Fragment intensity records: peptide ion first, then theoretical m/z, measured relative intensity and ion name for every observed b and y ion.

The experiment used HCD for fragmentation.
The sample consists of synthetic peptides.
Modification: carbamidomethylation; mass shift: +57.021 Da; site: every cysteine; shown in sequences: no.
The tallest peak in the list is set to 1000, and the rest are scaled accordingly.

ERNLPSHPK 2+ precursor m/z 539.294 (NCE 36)
[147.113, 102] y1
[244.166, 1000] y2
[417.714, 54] b7++
[697.363, 323] b6
[834.422, 827] b7

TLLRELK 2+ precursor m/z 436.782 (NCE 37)
[147.113, 331] y1
[215.139, 195] b2
[242.666, 11] b4++
[260.197, 162] y2
[307.187, 8] b5++
[328.223, 15] b3
[329.716, 19] y5++
[386.258, 90] y6++
[389.239, 27] y3
[484.324, 340] b4
[545.341, 157] y4
[613.367, 309] b5
[658.425, 1000] y5
[726.451, 64] b6
[771.509, 216] y6

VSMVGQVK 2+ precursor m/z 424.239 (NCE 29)
[147.113, 98] y1
[187.108, 294] b2
[246.181, 106] y2
[318.148, 62] b3
[331.189, 43] y6++
[374.240, 23] y3
[431.261, 533] y4
[530.330, 553] y5
[602.297, 34] b6
[661.370, 693] y6
[748.402, 1000] y7